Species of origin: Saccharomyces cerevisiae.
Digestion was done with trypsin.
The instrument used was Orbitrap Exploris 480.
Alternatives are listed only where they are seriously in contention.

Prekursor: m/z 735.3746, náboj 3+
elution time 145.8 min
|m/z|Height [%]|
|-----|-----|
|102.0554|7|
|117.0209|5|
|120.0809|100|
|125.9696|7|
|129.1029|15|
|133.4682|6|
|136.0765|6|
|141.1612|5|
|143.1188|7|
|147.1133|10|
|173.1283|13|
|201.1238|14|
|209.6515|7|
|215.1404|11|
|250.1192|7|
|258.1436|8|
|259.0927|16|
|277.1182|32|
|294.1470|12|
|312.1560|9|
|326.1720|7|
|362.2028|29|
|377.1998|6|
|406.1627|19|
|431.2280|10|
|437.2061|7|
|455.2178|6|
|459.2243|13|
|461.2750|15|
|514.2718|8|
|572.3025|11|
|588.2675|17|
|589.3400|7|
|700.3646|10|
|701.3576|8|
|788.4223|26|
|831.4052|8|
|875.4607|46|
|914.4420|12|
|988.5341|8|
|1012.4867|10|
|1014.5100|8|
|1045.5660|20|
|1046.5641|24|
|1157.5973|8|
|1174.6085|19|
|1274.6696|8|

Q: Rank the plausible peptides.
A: [-17.0265]-QSIFEEITVEGLSAQQVSQK
Confidence in the match: 0.99
Lower-ranked matches: none close

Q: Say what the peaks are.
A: 102.06: imm E, 120.08: imm F, 129.10: y(1)-H2O, 147.11: y(1), 173.13: internal SI-CO, 201.12: internal SI, 215.14: internal IT, 258.14: y(2)-NH3, 259.09: internal EE, 277.12: internal FE, 294.15: b(3)-H2O, 312.16: b(3), 362.20: y(3), 406.16: internal FEE, 431.23: a(4), 459.22: b(4), 461.28: y(4), 572.30: y(5)-NH3, 588.27: b(5), 700.36: y(6)-NH3, 788.42: y(7), 875.46: y(8), 1045.57: y(10), 1046.56: y(10) 13C, 1174.61: y(11)

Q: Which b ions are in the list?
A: b3, b4 and b5.